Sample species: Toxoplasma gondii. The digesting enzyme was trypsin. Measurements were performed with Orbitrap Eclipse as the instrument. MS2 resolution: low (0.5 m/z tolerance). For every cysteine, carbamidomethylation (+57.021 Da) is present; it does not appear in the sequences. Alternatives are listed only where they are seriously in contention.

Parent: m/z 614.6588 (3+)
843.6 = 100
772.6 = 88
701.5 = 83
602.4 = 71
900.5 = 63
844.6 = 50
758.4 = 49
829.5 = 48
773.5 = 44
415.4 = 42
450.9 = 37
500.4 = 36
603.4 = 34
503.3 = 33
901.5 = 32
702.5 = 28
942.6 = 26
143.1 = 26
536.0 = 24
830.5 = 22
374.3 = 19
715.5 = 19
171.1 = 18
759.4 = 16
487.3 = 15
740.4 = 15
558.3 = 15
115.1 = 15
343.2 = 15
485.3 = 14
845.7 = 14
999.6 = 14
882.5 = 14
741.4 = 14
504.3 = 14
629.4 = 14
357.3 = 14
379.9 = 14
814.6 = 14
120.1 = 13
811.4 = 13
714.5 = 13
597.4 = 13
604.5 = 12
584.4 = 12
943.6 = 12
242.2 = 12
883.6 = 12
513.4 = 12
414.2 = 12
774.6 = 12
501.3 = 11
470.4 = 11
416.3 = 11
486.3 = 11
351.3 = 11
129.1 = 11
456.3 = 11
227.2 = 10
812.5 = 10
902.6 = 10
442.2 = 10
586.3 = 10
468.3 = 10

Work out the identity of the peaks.
374.3 is y3 +NLK; 503.3 is y4 +E; 602.4 is y5 +V; 701.5 is y6 +V; 351.3 is y6^2+; 772.6 is y7 +A; 843.6 is y8 +A; 942.6 is y9 +V; 143.1 is b2 +AA; 487.3 is b5 +SQE; 558.3 is b6 +A; 629.4 is b7 +A; 758.4 is b8 +E; 829.5 is b9 +A; 415.4 is b9^2+; 900.5 is b10 +A; 450.9 is b10^2+; 999.6 is b11 +V; 500.4 is b11^2+; 536.0 is b12^2+ +A; 242.2 is y2-18; 357.3 is y3-17; 485.3 is y4-18; 584.4 is y5-18; 740.4 is b8-18; 811.4 is b9-18; 882.5 is b10-18; 115.1 is a2; 504.3 is y4 M+1; 603.4 is y5 M+1; 702.5 is y6 M+1; 759.4 is b8 M+1; 773.5 is y7 M+1; 830.5 is b9 M+1; 844.6 is y8 M+1; 901.5 is b10 M+1; 943.6 is y9 M+1

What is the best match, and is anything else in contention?
AASQEAAEAAVAAVVENLK (99%)

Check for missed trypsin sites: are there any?
Count: 0.

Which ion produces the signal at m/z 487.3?
m/z 487.3 is b5: the first 5 residues (AASQE), charge 1+.

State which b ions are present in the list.
b2, b5, b6, b7, b8, b9, b10, b11 and b12.